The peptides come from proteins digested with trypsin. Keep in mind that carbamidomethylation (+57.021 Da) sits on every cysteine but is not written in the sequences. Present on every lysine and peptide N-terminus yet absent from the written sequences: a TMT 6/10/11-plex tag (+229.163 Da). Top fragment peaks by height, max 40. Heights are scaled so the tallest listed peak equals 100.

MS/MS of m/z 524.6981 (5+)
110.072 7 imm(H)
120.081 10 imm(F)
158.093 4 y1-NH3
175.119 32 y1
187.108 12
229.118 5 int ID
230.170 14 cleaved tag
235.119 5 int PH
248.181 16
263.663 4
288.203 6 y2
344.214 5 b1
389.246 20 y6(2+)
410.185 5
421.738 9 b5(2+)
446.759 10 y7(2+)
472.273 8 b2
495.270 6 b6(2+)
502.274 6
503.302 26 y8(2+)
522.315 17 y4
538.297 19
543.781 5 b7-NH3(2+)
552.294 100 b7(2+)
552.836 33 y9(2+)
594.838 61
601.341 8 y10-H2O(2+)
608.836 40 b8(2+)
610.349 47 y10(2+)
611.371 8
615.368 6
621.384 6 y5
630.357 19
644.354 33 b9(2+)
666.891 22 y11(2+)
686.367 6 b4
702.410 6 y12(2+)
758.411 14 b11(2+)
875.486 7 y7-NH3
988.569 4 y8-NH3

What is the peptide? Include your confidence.
NQVDRFNLAIDVIDRVPHLR
Assignment confidence: secure